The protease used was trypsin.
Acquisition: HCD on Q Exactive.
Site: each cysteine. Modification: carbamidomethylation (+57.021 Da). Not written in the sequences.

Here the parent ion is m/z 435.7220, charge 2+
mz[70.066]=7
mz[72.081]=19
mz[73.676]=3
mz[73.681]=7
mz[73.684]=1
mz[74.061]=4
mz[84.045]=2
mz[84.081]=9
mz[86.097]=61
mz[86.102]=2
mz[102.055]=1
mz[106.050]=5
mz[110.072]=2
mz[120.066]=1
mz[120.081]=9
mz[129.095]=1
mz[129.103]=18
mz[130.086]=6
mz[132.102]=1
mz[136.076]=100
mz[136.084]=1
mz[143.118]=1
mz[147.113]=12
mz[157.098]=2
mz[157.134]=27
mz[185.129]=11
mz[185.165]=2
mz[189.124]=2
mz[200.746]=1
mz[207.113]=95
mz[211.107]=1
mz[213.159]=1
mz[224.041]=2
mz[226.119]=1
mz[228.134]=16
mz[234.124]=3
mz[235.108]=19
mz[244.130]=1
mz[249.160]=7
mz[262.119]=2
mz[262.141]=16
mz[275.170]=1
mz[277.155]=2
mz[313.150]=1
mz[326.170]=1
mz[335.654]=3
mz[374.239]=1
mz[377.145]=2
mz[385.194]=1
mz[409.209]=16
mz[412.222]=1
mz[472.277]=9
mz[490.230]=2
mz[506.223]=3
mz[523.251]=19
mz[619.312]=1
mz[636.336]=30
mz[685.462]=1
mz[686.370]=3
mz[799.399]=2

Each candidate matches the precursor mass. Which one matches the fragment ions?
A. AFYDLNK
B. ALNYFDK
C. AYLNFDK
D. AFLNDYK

(C)

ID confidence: near certain
Assigned peaks:
147.113 y(1)
262.141 y(2)
409.209 y(3)
523.251 y(4)
636.336 y(5)
799.399 y(6)
235.108 b(2)
129.103 y(1)-H2O
130.086 y(1)-NH3
244.130 y(2)-H2O
506.223 y(4)-NH3
619.312 y(5)-NH3
207.113 a(2)
228.134 LN internal
234.124 NF-CO internal
249.160 YL-CO internal
262.119 NF internal
277.155 YL internal
377.145 NFD internal
490.230 LNFD internal
84.081 imm K-NH3
86.097 imm L/I
120.081 imm F
136.076 imm Y